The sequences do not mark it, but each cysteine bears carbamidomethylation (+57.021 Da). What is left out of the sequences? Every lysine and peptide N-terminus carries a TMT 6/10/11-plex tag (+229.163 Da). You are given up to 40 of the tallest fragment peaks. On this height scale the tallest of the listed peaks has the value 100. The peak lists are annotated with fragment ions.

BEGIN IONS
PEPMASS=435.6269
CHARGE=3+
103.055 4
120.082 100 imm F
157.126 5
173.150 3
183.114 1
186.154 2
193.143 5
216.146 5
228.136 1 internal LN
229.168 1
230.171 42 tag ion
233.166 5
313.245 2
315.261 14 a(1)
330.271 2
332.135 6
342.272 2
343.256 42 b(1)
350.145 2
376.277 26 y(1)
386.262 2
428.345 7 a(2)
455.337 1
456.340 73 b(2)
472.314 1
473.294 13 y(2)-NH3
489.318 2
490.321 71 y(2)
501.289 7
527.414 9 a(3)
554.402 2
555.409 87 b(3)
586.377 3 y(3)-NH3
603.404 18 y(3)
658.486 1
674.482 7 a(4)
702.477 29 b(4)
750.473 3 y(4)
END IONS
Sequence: IIVFLNK
Match probability: 98%
Formula: C58[13C]8H111N11[15N]2O13
Mass error: -3.4 ppm
Bonds covered: 6 of 6
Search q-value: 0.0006
Observed mass: 1303.859 Da
Stretches of unproven order: none

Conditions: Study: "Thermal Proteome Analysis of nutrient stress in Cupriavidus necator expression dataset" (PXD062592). The sample analysed here came from Cupriavidus necator H16. Recorded for this sample: strain: H16; material: cells. Protein cleavage by trypsin. Acquisition was done on Q Exactive. These are deconvoluted peaks, so an ion of higher charge, the precursor included, can appear at its 1+ m/z.